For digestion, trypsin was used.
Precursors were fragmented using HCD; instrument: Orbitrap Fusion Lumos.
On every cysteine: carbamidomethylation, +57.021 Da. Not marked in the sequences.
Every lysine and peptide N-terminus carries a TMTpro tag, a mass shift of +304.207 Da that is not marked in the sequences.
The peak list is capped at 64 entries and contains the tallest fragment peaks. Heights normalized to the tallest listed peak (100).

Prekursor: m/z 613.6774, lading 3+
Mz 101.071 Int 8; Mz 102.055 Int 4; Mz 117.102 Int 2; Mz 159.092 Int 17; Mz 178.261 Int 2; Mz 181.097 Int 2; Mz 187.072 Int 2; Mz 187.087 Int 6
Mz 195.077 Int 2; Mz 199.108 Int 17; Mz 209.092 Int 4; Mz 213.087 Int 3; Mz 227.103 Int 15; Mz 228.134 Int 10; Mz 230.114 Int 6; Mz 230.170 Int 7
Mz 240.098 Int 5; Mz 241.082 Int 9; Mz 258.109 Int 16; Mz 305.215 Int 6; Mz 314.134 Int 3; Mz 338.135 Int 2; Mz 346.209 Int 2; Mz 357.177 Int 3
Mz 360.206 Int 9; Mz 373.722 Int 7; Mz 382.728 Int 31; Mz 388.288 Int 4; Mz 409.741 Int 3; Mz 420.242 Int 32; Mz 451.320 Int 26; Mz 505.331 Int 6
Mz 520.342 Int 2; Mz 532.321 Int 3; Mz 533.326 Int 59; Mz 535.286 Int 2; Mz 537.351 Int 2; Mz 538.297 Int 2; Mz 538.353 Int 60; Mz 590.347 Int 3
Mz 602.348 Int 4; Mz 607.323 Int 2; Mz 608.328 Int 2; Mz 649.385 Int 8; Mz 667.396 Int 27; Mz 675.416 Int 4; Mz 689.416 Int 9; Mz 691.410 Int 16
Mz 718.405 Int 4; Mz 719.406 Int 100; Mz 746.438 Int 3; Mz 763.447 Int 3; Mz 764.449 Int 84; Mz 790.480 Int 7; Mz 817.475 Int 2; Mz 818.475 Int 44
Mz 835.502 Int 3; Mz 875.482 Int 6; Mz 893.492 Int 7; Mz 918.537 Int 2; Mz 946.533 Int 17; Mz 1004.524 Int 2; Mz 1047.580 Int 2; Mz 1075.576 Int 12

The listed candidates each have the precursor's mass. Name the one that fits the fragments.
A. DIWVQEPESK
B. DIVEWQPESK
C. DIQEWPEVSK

Pick A, DIWVQEPESK. Match counts for b and y ions: 12 for A, 8 for B and 4 for C.

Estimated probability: 0.99
Marked peaks: 451.320 y1 +K, 538.353 y2 +S, 667.396 y3 +E, 764.449 y4 +P, 382.728 y4++, 893.492 y5 +E, 420.242 b1 +D, 533.326 b2 +I, 719.406 b3 +W, 818.475 b4 +V, 946.533 b5 +Q, 1075.576 b6 +E, 520.342 y2-H2O, 649.385 y3-H2O, 746.438 y4-H2O, 373.722 y4-H2O++, 875.482 y5-H2O, 1004.524 y6-NH3, 505.331 a2, 691.410 a3, 790.480 a4, 918.537 a5, 1047.580 a6, 199.108 internal EP-CO, 209.092 internal EP-H2O, 227.103 internal EP, 228.134 internal VQ, 230.114 internal QE-CO, 240.098 internal QE-H2O, 258.109 internal QE, 314.134 internal PES, 357.177 internal VQE, 101.071 imm. Q, 102.055 imm. E, 159.092 imm. W, 305.215 cleaved tag